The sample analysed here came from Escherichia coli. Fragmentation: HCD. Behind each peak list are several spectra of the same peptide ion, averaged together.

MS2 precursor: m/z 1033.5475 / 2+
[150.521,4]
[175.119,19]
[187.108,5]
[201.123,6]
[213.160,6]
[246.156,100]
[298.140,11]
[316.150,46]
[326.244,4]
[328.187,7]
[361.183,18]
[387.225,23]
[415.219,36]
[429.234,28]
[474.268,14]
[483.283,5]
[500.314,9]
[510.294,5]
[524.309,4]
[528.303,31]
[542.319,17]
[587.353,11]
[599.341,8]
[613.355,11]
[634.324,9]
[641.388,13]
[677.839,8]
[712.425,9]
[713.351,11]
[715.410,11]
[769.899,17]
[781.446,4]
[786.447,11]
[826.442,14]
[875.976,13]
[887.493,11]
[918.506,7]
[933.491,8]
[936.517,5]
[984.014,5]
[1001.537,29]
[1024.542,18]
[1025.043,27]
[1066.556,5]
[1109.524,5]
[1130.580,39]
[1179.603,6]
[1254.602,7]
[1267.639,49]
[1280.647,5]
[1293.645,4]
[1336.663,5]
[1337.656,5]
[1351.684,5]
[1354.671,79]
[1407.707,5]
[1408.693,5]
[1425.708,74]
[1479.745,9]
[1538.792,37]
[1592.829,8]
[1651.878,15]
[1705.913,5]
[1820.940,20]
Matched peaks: 175.119 y1 +R; 246.156 y2 +A; 361.183 y3 +D; 474.268 y4 +I; 587.353 y5 +I; 715.410 y6 +Q; 786.447 y7 +A; 887.493 y8 +T; 1001.537 y9 +N; 1130.580 y10 +E; 1267.639 y11 +H; 634.324 y11 2+; 1354.671 y12 +S; 677.839 y12 2+; 1425.708 y13 +A; 1538.792 y14 +L; 769.899 y14 2+; 1651.878 y15 +L; 826.442 y15 2+; 875.976 y16 2+ +V; 933.491 y17 2+ +D; 984.014 y18 2+ +T; 201.123 b2 +VT; 316.150 b3 +D; 415.219 b4 +V; 528.303 b5 +L; 641.388 b6 +L; 712.425 b7 +A; 936.517 b9 +SH; 1179.603 b11 +EN; 1280.647 b12 +T; 1351.684 b13 +A; 1479.745 b14 +Q; 1592.829 b15 +I; 1705.913 b16 +I; 1820.940 b17 +D; 1336.663 y12-H2O; 1337.656 y12-NH3; 1407.707 y13-H2O; 1408.693 y13-NH3; 298.140 b3-H2O; 510.294 b5-H2O; 781.446 b8-H2O; 918.506 b9-H2O; 387.225 a4; 500.314 a5; 1024.542 parent-H2O 2+; 1025.043 parent-NH3 2+; 213.160 internal VL; 326.244 internal VLL; 328.187 internal DVL; 429.234 internal TDVL
Leading candidate: VTDVLLASHENTAQIIDAR
Reliability: 99%
Alternatives: none in contention
Molecular formula: C88H148N26O31 | Explained intensity: 92% | Bond coverage: 18 of 18 | Source protein: 3-mercaptopyruvate sulfurtransferase (sseA, P31142) | Location: 157-175 | Organism: Escherichia coli | Order not shown by the fragments: none